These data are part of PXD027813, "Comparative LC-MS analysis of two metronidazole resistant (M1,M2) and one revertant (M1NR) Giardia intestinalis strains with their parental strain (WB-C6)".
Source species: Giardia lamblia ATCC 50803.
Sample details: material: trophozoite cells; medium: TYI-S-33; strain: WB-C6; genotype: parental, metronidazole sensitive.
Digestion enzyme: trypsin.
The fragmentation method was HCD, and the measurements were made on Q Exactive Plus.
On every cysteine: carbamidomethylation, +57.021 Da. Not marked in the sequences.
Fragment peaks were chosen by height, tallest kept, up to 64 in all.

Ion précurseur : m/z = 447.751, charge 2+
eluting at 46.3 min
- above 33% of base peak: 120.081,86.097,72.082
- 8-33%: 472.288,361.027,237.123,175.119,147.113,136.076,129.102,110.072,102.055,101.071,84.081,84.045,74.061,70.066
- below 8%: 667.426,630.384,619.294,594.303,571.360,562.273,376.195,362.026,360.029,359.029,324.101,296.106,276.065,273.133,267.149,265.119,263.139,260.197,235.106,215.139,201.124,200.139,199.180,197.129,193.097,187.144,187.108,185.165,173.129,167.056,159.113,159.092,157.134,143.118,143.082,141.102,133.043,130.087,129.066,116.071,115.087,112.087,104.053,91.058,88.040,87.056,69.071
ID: TYEIQLK
Confidence: likely
Labelled peaks: imm(L/I) (86.097), imm(Y) (136.076), y1-H2O (129.102), imm(K-NH3) (84.081), a2 (237.123), a1 (74.061), y1 (147.113), imm(E-H2O) (84.045), imm(Q) (101.071), imm(E) (102.055), y1-NH3 (130.087), y5 (630.384), b2 (265.119), y2 (260.197)